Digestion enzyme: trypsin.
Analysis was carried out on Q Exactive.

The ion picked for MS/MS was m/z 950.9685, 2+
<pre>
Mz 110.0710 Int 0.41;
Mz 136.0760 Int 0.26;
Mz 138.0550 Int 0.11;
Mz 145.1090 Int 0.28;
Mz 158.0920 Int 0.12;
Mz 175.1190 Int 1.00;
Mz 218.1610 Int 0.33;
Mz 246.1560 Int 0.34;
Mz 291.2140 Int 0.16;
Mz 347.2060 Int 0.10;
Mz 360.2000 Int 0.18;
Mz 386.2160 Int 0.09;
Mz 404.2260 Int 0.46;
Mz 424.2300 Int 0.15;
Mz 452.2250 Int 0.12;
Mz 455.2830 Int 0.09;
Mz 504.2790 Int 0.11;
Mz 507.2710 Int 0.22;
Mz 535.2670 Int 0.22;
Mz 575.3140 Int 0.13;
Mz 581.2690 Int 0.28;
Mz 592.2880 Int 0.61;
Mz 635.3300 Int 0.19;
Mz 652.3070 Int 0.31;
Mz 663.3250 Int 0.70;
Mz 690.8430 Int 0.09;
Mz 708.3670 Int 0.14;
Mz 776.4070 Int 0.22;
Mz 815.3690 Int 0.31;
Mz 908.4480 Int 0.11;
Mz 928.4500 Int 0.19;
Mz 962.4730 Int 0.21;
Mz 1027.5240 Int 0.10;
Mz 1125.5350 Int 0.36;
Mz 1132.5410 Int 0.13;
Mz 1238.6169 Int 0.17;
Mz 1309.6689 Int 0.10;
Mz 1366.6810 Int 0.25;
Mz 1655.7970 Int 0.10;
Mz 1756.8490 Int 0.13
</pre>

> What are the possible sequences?
(+144.10)-TTGMGAIYGMAQATIDR
Match probability: 0.99

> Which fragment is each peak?
136.0760: Y immonium, 145.1090: cleaved tag, 158.0920: y1-NH3, 175.1190: y1, 218.1610: a1, 246.1560: b1, 347.2060: b2, 386.2160: b3-H2O, 404.2260: b3, 504.2790: y4, 507.2710: a4, 535.2670: b4, 575.3140: y5, 592.2880: b5, 635.3300: a6, 663.3250: b6, 776.4070: b7, 962.4730: y9, 1125.5350: y10, 1238.6169: y11, 1309.6689: y12, 1366.6810: y13, 1655.7970: y16

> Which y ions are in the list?
y1, y4, y5, y9, y10, y11, y12, y13 and y16.